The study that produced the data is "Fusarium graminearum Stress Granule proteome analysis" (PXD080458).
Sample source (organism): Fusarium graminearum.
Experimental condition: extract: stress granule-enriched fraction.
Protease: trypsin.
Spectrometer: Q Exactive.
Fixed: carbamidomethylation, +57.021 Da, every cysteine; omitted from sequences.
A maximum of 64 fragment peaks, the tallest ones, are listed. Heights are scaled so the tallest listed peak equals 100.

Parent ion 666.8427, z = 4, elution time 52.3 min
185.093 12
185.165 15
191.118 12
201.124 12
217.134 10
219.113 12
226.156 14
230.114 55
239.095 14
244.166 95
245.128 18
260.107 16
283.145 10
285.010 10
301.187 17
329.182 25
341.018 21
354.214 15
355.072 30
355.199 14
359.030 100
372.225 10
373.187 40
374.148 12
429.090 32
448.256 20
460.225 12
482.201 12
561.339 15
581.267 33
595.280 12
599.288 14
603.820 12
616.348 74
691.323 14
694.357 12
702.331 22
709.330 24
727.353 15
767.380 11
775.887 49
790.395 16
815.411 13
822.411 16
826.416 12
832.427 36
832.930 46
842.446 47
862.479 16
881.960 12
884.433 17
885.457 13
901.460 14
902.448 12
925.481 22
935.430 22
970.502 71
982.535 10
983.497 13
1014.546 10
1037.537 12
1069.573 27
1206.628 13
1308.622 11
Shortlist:
* SAAVMQNLSVLGTADHVGAPEPFQPK, probability 99%
Elemental formula: C117H186N32O37S
Calculated mass: 2663.3377 Da
Share of listed intensity explained: 60%
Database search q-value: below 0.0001
Observed mass: 2663.342 Da
Peak labels: y2 at 244.166, y3 at 372.225, y5 at 616.348, y7 at 842.446, y9 at 970.502, y10 at 1069.573, y11 at 1206.628, y11^2 at 603.820, y15^2 at 775.887, y16^2 at 832.427, y17^2 at 881.960, y18^2 at 925.481, b3 at 230.114, b4 at 329.182, b5 at 460.225, b7 at 702.331, b8 at 815.411, b9 at 902.448, y2-H2O at 226.156, y3-H2O at 354.214, y3-NH3 at 355.199, y15-NH3^2 at 767.380, b9-H2O at 884.433, b10-H2O at 983.497, a4 at 301.187, internal LS at 201.124, internal PF-CO at 217.134, internal PF at 245.128, internal MQ at 260.107, internal PFQ at 373.187, internal MQN at 374.148, internal PEPFQ at 599.288, y16^2+i at 832.930